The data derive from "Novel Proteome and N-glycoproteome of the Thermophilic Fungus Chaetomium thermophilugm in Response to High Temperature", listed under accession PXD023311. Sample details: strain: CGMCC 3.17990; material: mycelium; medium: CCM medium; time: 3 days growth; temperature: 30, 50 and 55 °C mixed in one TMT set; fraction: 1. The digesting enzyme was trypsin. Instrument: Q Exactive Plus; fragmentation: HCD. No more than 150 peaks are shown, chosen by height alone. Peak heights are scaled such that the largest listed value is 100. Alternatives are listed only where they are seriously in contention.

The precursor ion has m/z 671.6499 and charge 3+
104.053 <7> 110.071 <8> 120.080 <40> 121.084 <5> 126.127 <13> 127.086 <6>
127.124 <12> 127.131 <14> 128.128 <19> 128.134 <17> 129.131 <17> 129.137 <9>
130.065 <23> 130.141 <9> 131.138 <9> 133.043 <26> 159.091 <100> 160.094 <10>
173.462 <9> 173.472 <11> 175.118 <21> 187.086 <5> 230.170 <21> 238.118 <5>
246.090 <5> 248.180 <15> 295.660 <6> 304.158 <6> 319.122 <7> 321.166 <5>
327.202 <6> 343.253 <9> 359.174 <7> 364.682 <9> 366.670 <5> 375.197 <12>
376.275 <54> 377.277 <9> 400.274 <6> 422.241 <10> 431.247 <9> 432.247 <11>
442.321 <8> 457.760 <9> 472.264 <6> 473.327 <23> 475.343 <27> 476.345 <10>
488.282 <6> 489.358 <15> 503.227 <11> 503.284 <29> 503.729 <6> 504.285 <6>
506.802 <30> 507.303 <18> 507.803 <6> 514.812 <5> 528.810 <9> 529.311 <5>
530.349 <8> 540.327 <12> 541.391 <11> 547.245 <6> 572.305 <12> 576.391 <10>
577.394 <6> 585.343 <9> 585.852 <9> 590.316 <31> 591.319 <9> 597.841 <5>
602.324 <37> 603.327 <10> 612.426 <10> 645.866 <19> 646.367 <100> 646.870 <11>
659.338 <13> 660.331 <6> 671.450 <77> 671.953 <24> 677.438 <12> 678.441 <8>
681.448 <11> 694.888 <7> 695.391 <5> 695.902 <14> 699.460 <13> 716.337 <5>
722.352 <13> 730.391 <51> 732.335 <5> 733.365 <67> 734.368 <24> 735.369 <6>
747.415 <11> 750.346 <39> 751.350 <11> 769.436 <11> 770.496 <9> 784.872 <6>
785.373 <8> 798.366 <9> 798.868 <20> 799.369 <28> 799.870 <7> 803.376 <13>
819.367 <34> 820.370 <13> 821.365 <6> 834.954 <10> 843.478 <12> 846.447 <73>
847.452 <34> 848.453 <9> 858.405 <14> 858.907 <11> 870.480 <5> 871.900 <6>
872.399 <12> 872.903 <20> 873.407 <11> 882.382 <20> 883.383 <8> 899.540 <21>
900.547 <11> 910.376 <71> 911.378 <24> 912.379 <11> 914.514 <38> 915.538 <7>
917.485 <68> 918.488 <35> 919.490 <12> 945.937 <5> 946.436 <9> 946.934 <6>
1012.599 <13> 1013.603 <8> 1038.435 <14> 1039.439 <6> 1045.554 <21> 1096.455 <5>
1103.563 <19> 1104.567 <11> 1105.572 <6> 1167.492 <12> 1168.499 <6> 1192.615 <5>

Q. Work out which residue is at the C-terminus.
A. R = arginine.

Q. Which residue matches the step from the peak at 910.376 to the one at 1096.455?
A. The separation is 186.079, consistent with tryptophan (W) at residue mass 186.079.

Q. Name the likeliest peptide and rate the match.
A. (+229.16)-MAASC(+57.02)C(+57.02)WALMNIAER
Match confidence: 0.99

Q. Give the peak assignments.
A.
175.118 y_1
304.158 y_2
375.197 y_3
488.282 y_4
602.324 y_5
733.365 y_6
846.447 y_7
917.485 y_8
1103.563 y_9
432.247 b_2
503.284 b_3
590.316 b_4
750.346 b_5
910.376 b_6
1096.455 b_7
1167.492 b_8
716.337 y_6-NH3
572.305 b_4-H2O
732.335 b_5-H2O
722.352 a_5
882.382 a_6
359.174 int. LMN
104.053 imm. M
133.043 imm. C(cam)
159.091 imm. W
230.170 cleaved tag
126.127 reporter
127.124 reporter
127.131 reporter
128.128 reporter
128.134 reporter
129.131 reporter
129.137 reporter
130.141 reporter
131.138 reporter
160.094 imm. W+i
504.285 b_3+i
591.319 b_4+i
603.327 y_5+i
734.368 y_6+i
735.369 y_6+2i
751.350 b_5+i
847.452 y_7+i
848.453 y_7+2i
883.383 a_6+i
911.378 b_6+i
912.379 b_6+2i
918.488 y_8+i
919.490 y_8+2i
1104.567 y_9+i
1105.572 y_9+2i
1168.499 b_8+i

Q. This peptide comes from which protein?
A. Importin-95 (CTHT_0012280, G0S143, Chaetomium thermophilum), residues 471 to 485.

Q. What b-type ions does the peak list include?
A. b2, b3, b4, b5, b6, b7 and b8.

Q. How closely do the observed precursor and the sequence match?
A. The mass error is -1.2 ppm, as the calculated m/z is 671.6507.

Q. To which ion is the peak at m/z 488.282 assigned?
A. That's y_4 at m/z 488.282, in other words the last 4 residues (IAER), charge 1+.